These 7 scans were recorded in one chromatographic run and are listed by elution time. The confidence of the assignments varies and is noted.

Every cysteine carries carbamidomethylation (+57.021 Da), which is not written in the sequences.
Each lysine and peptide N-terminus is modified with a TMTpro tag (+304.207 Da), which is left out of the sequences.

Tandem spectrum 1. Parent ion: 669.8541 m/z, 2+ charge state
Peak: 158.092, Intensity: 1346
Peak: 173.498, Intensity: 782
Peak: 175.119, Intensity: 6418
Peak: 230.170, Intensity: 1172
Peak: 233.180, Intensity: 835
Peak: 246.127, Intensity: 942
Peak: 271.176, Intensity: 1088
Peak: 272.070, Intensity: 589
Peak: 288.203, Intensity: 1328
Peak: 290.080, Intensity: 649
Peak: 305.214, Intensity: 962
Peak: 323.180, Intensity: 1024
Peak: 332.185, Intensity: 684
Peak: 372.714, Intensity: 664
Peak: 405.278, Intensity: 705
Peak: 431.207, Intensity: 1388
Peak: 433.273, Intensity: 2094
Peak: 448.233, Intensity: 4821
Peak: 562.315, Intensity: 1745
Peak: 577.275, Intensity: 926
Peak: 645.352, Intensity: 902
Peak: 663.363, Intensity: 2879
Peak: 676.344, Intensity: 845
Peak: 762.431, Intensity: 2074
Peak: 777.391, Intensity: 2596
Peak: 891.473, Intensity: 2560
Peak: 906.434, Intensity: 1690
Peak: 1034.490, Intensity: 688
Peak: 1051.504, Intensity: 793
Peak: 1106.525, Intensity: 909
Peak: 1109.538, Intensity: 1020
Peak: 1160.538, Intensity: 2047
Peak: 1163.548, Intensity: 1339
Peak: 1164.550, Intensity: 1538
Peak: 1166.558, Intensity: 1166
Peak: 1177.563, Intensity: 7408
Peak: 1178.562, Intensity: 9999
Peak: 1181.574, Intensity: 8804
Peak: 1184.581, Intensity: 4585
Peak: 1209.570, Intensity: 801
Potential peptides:
1) QETVECLR - 99%
PTMs: only the fixed ones
Elemental formula: C49[13C]7H96N14[15N]2O19S
Explained intensity: 45%
Peak labels: 175.119 = y1, 448.233 = y3, 663.363 = b3, 777.391 = y6, 891.473 = b5, 433.273 = b1, 762.431 = b4, 562.315 = b2, 906.434 = y7, 431.207 = y3-NH3, 158.092 = y1-NH3, 288.203 = y2, 271.176 = y2-NH3, 305.214 = tag ion, 577.275 = y4, 645.352 = b3-H2O, 676.344 = y5, 1051.504 = b6, 405.278 = a1, 290.080 = internal-EC, 272.070 = internal-EC-H2O

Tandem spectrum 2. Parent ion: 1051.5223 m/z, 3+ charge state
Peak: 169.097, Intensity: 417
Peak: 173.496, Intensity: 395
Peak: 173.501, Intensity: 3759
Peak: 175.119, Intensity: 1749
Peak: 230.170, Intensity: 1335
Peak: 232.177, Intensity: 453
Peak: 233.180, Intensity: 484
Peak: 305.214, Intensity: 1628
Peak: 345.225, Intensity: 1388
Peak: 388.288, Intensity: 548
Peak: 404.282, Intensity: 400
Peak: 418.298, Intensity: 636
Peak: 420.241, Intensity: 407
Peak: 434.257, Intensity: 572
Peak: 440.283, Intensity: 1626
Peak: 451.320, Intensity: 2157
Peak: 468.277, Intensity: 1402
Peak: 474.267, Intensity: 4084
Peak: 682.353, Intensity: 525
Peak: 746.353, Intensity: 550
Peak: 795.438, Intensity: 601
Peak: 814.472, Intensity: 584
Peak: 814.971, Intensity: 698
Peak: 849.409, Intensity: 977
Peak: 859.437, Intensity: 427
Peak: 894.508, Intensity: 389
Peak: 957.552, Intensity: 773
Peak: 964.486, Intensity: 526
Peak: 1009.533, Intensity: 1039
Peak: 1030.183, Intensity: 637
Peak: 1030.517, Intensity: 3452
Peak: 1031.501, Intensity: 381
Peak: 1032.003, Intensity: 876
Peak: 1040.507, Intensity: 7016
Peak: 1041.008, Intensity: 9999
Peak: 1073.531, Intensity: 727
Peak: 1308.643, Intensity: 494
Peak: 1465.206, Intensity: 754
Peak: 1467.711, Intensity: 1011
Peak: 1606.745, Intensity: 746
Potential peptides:
1) YMM[Oxidation]IVDPAISSSGPAGSYRPYDEGLR - 50%
2) YM[Oxidation]MIVDPAISSSGPAGSYRPYDEGLR - 40%
Same sequence; the site is what is uncertain.
Peak labels under the best match: 1041.008 = y20²⁺+i, 1040.507 = y20²⁺, 474.267 = y4, 175.119 = y1, 305.214 = tag ion, 440.283 = a1, 468.277 = b1, 345.225 = y3, 1009.533 = b6-CH4SO, 849.409 = y7, 1032.003 = y20-NH3²⁺, 1073.531 = b6, 1030.183 = precursor-CH4SO³⁺, 795.438 = b4-CH4SO, 746.353 = b3, 682.353 = b3-CH4SO, 859.437 = b4, 894.508 = b5-CH4SO, 1031.501 = y20-H2O²⁺

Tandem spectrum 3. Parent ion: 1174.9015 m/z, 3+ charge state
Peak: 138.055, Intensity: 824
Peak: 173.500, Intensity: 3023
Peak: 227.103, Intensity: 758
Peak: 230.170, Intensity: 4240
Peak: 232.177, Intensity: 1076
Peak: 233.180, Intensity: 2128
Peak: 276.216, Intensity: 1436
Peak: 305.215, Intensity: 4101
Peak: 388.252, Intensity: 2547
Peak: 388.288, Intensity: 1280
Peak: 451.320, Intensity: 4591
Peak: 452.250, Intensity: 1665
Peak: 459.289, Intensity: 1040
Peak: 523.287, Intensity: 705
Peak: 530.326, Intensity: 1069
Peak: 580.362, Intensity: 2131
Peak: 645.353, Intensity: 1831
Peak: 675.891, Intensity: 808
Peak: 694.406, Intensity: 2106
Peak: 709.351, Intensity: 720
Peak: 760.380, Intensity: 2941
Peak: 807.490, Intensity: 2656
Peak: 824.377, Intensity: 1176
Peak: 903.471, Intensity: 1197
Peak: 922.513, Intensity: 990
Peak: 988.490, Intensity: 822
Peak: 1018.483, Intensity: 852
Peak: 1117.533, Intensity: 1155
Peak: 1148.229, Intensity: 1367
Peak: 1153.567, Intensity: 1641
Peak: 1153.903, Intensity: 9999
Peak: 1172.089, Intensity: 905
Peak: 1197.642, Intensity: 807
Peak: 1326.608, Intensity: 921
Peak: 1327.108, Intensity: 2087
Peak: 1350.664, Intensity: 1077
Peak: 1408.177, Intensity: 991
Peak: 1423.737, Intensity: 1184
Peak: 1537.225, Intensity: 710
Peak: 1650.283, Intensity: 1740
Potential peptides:
1) M[Oxidation]AADDVEEYMIERPEPEFQDLNEK - 99%
PTMs: oxidation on M1
Elemental formula: C140[13C]14H238N32[15N]4O53S2
Explained intensity: 47%
Peak labels: 451.320 = y1, 305.215 = tag ion, 760.380 = b5-CH4SO, 807.490 = y4, 580.362 = y2, 694.406 = y3, 645.353 = b4-CH4SO, 452.250 = b1, 1153.567 = precursor-CH4SO³⁺, 903.471 = y12²⁺, 1423.737 = y9, 824.377 = b5, 1117.533 = b8-CH4SO, 530.326 = b3-CH4SO, 459.289 = b2-CH4SO, 922.513 = y5, 988.490 = b7-CH4SO, 1197.642 = y7, 709.351 = b4, 523.287 = b2

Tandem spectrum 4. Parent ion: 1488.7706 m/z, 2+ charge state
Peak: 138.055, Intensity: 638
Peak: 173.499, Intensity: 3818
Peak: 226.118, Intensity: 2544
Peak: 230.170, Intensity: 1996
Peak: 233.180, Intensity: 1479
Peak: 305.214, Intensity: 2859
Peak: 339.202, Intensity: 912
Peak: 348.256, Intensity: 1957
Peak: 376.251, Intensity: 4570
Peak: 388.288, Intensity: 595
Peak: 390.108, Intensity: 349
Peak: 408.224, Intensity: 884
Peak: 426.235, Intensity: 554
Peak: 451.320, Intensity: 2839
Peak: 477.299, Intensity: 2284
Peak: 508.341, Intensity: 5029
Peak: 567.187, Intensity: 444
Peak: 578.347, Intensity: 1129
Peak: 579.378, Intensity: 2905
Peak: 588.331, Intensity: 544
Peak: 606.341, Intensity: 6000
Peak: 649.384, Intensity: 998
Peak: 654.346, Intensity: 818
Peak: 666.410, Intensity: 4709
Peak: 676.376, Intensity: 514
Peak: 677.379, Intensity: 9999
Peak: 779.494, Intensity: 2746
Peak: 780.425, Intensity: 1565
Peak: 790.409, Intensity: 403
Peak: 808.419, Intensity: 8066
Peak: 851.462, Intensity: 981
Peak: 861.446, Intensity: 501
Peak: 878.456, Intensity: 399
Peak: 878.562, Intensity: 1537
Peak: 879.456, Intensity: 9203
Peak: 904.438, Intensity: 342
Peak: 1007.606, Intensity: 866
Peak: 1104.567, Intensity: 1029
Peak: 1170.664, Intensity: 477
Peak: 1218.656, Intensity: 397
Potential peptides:
1) ATEAMAPQLSLDNCYEVLSAGK - 99%
PTMs: only the fixed ones
Elemental formula: C116[13C]14H212N28[15N]4O42S2
Explained intensity: 88%
Peak labels: 677.379 = b4, 879.456 = b6, 808.419 = b5, 606.341 = b3, 508.341 = y2, 666.410 = y4, 376.251 = b1, 579.378 = y3, 305.214 = tag ion, 451.320 = y1, 779.494 = y5, 226.118 = internal-PQ, 477.299 = b2, 348.256 = a1, 780.425 = a5, 878.562 = y6, 578.347 = a3, 1104.567 = b8, 649.384 = y4-NH3, 851.462 = a6, 339.202 = internal-PQL, 1007.606 = y7, 654.346 = internal-PQLSLD, 426.235 = internal-PQLS, 588.331 = b3-H2O, 861.446 = b6-H2O, 1170.664 = y8, 567.187 = internal-NCYE, 790.409 = b5-H2O, 390.108 = internal-DNC

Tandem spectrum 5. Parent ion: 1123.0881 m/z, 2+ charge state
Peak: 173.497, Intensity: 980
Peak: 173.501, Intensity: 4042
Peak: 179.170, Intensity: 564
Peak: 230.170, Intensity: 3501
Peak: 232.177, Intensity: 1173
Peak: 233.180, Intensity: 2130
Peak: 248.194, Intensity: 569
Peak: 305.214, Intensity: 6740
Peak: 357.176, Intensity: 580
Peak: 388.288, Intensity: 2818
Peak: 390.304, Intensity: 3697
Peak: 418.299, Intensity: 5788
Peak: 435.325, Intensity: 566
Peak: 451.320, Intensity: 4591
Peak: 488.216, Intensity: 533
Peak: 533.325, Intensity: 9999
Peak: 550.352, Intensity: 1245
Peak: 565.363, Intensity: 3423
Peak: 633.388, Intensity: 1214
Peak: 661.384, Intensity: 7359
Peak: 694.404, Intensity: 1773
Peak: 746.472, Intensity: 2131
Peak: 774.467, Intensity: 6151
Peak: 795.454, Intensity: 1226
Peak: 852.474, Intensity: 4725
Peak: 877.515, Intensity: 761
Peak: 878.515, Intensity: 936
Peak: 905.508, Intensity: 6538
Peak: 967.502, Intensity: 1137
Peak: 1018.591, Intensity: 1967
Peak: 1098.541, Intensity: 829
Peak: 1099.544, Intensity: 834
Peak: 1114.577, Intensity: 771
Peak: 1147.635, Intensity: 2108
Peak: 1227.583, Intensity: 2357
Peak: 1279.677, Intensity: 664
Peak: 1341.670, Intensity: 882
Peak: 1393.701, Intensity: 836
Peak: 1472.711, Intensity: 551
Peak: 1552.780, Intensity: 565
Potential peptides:
1) IDQLMIEMDGTENK - 99%
PTMs: only the fixed ones
Elemental formula: C83[13C]14H163N19[15N]4O32S2
Explained intensity: 79%
Peak labels: 533.325 = b2, 661.384 = b3, 305.214 = tag ion, 905.508 = b5, 774.467 = b4, 418.299 = b1, 852.474 = y5, 451.320 = y1, 390.304 = a1, 565.363 = y2, 1227.583 = y8, 746.472 = a4, 1147.635 = b7, 1018.591 = b6, 694.404 = y3, 795.454 = y4, 633.388 = a3, 967.502 = y6, 1393.701 = b9, 1099.544 = y7+i, 1098.541 = y7, 1114.577 = precursor-NH3²⁺, 877.515 = a5, 357.176 = internal-DQL, 488.216 = internal-DQLM

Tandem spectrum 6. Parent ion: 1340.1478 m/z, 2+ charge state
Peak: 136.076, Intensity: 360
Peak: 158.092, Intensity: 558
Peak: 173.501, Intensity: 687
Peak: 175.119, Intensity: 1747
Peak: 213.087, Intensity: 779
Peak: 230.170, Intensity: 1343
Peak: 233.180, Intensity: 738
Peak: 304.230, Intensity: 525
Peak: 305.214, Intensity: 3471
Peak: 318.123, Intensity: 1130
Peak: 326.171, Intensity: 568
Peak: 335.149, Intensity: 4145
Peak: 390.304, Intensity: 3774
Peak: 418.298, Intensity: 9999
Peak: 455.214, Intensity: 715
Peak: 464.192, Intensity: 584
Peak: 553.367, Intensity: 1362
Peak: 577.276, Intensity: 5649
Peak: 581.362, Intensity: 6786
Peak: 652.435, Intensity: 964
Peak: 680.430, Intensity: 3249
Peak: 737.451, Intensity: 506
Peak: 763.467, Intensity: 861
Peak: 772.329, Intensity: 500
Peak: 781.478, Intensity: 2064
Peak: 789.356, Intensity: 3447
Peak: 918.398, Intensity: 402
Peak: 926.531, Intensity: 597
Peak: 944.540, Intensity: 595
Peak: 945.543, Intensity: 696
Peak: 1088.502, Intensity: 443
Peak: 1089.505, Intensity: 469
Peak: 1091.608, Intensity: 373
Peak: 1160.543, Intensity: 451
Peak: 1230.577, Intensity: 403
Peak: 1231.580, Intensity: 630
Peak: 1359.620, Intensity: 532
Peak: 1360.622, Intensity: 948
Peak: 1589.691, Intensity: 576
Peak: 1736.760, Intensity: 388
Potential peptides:
1) LYVTYFGGDEAAGLEPDLECR - 99%
PTMs: only the fixed ones
Elemental formula: C113[13C]7H180N26[15N]2O39S
Explained intensity: 89%
Peak labels: 418.298 = b1, 581.362 = b2, 577.276 = y4, 335.149 = y2, 390.304 = a1, 305.214 = tag ion, 789.356 = y6, 680.430 = b3, 781.478 = b4, 175.119 = y1, 553.367 = a2, 318.123 = y2-NH3, 652.435 = a3, 763.467 = b4-H2O, 213.087 = internal-PD, 455.214 = internal-LEPD, 945.543 = b5+i, 926.531 = b5-H2O, 944.540 = b5, 464.192 = y3, 326.171 = internal-PDL, 158.092 = y1-NH3, 1359.620 = y12, 772.329 = y6-NH3, 1089.505 = y9+i, 1088.502 = y9, 1230.577 = y11, 918.398 = y7, 1091.608 = b6, 136.076 = imm(Y)

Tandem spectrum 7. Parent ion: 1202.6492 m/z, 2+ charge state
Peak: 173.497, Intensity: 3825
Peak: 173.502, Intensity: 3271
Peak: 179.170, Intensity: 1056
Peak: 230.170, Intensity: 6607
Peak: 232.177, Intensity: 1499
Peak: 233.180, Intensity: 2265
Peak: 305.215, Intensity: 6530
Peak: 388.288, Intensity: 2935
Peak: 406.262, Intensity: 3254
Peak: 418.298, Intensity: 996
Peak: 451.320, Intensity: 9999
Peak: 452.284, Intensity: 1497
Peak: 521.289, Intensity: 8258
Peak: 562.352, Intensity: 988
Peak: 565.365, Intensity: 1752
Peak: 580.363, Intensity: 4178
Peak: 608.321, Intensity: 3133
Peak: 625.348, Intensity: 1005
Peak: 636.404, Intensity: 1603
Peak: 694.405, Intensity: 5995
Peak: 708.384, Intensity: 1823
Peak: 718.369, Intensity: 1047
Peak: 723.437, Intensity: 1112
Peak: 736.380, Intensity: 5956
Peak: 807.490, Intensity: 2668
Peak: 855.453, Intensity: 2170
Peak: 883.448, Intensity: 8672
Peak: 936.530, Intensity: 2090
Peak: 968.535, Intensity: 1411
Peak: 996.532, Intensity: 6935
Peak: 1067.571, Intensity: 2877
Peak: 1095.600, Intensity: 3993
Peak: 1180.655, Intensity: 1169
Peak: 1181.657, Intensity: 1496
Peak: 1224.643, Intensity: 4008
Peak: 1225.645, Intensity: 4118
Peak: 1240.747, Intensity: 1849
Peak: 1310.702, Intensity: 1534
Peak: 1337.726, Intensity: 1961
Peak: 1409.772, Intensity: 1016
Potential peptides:
1) TDSQFLVEIMEINEK - 99%
PTMs: only the fixed ones
Elemental formula: C94[13C]14H176N20[15N]4O34S
Explained intensity: 74%
Peak labels: 451.320 = y1, 883.448 = b5, 521.289 = b2, 996.532 = b6, 305.215 = tag ion, 694.405 = y3, 736.380 = b4, 580.363 = y2, 1225.645 = b8+i, 1224.643 = b8, 1095.600 = b7, 406.262 = b1, 608.321 = b3, 1067.571 = y6, 807.490 = y4, 855.453 = a5, 936.530 = y5, 1337.726 = b9, 708.384 = a4, 1181.657 = y7+i, 968.535 = a6, 1180.655 = y7, 718.369 = b4-H2O, 562.352 = y2-H2O

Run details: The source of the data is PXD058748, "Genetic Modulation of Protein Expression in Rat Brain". This sample is of Rattus norvegicus origin. Conditions of this sample: material: whole brain. Proteolytic enzyme: trypsin. Tandem mass spectra were obtained on Orbitrap Fusion by means of HCD fragmentation.